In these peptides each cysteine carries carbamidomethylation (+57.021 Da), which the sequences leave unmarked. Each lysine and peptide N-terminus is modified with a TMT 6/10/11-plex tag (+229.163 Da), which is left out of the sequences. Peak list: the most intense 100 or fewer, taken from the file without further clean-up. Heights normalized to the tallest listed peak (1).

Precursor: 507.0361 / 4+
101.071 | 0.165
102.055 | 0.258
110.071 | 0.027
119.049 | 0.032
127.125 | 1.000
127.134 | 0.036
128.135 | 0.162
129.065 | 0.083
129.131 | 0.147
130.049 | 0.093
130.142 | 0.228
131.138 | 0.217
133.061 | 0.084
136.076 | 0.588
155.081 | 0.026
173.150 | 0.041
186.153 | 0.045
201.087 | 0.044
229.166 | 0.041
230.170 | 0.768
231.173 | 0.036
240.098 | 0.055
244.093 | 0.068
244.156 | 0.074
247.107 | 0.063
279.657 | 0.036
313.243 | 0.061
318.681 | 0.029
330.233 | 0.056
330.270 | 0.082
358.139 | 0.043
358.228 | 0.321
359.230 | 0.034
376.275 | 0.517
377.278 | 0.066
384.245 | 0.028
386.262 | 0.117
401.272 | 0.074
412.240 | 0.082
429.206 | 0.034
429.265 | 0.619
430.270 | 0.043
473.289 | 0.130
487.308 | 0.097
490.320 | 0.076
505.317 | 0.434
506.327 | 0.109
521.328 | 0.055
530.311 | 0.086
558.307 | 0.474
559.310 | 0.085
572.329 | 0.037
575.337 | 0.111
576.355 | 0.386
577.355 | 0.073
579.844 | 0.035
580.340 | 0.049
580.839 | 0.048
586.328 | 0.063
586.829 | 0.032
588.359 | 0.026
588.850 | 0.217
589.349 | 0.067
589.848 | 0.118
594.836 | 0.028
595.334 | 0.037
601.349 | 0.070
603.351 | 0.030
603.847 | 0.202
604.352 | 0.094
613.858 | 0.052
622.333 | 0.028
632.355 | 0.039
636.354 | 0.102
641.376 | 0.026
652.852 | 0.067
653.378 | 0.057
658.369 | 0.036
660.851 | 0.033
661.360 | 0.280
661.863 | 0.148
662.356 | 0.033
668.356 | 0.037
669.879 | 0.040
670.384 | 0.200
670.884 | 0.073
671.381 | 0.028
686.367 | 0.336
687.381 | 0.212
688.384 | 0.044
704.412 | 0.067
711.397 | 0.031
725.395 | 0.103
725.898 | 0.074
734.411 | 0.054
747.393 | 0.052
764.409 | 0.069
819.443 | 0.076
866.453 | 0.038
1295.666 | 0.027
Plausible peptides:
  QAEQYKDQAEK (high, 99%)
Mods: only the fixed ones; Elemental formula: C80[13C]12H148N19[15N]3O28; Calculated mass: 2024.1147 Da; Matched intensity: 83%
Fragment annotation: 376.28 [y_1] | 505.32 [y_2] | 576.36 [y_3] | 704.41 [y_4] | 819.44 [y_5] | 588.85 [y_6^2] | 670.38 [y_7^2] | 734.41 [y_8^2] | 358.23 [b_1] | 429.27 [b_2] | 558.31 [b_3] | 686.37 [b_4] | 603.85 [b_6^2] | 661.36 [b_7^2] | 725.40 [b_8^2] | 487.31 [y_2-H2O] | 244.16 [y_2-H2O^2] | 687.38 [y_4-NH3] | 579.84 [y_6-H2O^2] | 580.34 [y_6-NH3^2] | 412.24 [b_2-NH3] | 668.36 [b_4-H2O] | 594.84 [b_6-H2O^2] | 595.33 [b_6-NH3^2] | 652.85 [b_7-NH3^2] | 330.23 [a_1] | 401.27 [a_2] | 530.31 [a_3] | 658.37 [a_4] | 201.09 [AE internal] | 244.09 [DQ internal] | 473.29 [KD internal] | 521.33 [YK internal] | 601.35 [KDQ internal] | 636.35 [YKD internal] | 764.41 [QYKD internal] | 101.07 [Imm-Q] | 102.06 [Imm-E] | 136.08 [Imm-Y] | 230.17 [whole tag] | 127.13 [tag reporter] | 127.13 [tag reporter] | 128.14 [tag reporter] | 129.13 [tag reporter] | 130.14 [tag reporter] | 131.14 [tag reporter] | 231.17 [whole tag M+1] | 359.23 [b_1 M+1] | 377.28 [y_1 M+1] | 430.27 [b_2 M+1] | 559.31 [b_3 M+1] | 577.36 [y_3 M+1] | 580.84 [y_6-NH3^2 M+1] | 589.35 [y_6^2 M+1] | 604.35 [b_6^2 M+1] | 661.86 [b_7^2 M+1] | 670.88 [y_7^2 M+1] | 671.38 [y_7^2 M+2] | 688.38 [y_4-NH3 M+1] | 725.90 [b_8^2 M+1]

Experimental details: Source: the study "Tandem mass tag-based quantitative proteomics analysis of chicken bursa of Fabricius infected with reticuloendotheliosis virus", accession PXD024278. The specimen is from Gallus gallus. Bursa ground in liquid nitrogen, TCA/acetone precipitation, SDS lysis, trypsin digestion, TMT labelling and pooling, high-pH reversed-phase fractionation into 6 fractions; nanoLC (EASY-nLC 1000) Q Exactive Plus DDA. Sample details: strain: specific-pathogen-free chicken; material: bursa of Fabricius; fraction: 5. Protease for the digest: trypsin. Mass spectrometer: Q Exactive Plus. Fragmentation method: HCD.